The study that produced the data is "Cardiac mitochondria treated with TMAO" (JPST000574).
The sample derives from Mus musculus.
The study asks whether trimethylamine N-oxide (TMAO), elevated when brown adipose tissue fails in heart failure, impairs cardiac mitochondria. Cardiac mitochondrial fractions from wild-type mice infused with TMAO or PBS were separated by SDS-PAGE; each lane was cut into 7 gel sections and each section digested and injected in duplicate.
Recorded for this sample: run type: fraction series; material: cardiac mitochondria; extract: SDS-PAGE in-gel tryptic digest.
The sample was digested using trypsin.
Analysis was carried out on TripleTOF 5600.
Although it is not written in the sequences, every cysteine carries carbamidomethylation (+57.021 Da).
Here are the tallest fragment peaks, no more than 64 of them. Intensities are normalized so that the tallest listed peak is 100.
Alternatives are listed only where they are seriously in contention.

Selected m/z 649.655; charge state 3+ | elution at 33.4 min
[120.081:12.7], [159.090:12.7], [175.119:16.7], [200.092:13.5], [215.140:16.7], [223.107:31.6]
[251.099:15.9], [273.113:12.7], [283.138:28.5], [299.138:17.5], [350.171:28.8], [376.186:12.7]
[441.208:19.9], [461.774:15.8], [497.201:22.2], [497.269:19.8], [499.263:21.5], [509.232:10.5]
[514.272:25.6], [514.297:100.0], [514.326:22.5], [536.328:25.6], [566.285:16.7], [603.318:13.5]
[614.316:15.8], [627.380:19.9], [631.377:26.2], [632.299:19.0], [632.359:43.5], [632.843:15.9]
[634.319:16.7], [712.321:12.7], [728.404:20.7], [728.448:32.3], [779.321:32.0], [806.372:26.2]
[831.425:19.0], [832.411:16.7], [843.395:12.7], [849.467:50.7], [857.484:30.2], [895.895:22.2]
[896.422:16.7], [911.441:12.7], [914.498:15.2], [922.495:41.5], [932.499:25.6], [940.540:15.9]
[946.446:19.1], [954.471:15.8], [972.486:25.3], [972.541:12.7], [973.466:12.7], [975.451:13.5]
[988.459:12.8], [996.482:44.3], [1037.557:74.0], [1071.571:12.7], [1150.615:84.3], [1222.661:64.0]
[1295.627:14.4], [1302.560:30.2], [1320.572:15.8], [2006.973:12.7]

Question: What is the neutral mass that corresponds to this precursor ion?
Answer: The calculation (m/z − 1.00728) × 3 returns 1945.943 Da.

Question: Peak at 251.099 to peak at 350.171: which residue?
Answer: Gap 99.072: valine (V), residue mass 99.068.

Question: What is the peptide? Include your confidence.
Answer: {"SYVM[Oxidation]PNAPVDETIPLER": 0.99}

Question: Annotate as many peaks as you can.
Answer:
175.119	y1
514.297	y4
627.380	y5
857.484	y7
972.486	y8
1071.571	y9
566.285	y15+++
251.099	b2
350.171	b3
497.201	b4
975.451	b9
1320.572	b12
497.269	y4-NH3
954.471	y8-H2O
1150.615	y10-H2O
1302.560	b12-H2O
223.107	a2
283.138	int PNA